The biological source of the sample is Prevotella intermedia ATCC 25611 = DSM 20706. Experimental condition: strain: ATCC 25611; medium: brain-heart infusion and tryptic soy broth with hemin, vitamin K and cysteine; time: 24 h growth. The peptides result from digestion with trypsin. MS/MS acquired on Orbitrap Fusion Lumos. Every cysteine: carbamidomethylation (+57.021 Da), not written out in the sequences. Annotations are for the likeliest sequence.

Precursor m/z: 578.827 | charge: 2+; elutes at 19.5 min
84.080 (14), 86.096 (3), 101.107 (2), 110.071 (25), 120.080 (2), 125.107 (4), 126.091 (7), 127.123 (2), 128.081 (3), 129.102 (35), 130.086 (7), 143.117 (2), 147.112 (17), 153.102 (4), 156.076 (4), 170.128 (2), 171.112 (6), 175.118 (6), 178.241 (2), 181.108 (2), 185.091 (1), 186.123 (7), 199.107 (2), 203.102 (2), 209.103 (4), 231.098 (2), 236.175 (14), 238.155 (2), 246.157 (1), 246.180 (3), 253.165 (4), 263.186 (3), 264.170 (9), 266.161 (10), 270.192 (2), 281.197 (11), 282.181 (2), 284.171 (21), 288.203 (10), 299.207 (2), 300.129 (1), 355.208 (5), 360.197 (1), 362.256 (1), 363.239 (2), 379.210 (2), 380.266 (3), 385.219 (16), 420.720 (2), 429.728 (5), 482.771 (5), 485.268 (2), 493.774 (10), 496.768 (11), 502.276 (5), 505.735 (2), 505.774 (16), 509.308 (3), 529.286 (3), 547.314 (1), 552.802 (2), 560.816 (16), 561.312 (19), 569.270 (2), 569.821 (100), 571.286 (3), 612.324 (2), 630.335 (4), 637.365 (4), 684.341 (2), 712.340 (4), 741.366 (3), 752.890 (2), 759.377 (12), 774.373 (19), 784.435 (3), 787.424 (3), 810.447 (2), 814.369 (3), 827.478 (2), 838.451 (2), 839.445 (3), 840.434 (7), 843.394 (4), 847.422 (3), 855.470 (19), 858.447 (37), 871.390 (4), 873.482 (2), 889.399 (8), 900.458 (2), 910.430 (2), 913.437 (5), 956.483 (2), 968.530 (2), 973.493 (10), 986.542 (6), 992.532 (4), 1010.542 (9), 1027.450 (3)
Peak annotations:
ion	m/z
y1	147.112
y2	284.171
y3	355.208
y4	502.276
y5	630.335
y6	759.377
y7	858.447
y7++	429.728
y8	986.542
y8++	493.774
b1	171.112
b2	299.207
b7	873.482
b8	1010.542
b8++	505.774
y1-H2O	129.102
y1-NH3	130.086
y2-H2O	266.161
y6-H2O	741.366
y7-H2O	840.434
y7-H2O++	420.720
y8-H2O	968.530
b2-H2O	281.197
b2-NH3	282.181
b3-H2O	380.266
b4-H2O	509.308
b5-H2O	637.365
b6-H2O	784.435
b7-H2O	855.470
b8-H2O	992.532
b8-H2O++	496.768
a1	143.117
prec-H2O++	569.821
int AH-CO	181.108
int AH	209.103
int KVEQ	485.268
immonium K-NH3	84.080
immonium K	101.107
immonium H	110.071
immonium F	120.080
Sequence: (ac)-KKVEQFAHK
P(correct): 85%
Not ruled out: none
Chemical formula: C53H85N15O14 | Theoretical neutral mass: 1155.6400 Da | Intensity explained: 62% | Cleavages seen: 8 of 8 | Measured neutral mass: 1155.639 Da | Order taken from the database: none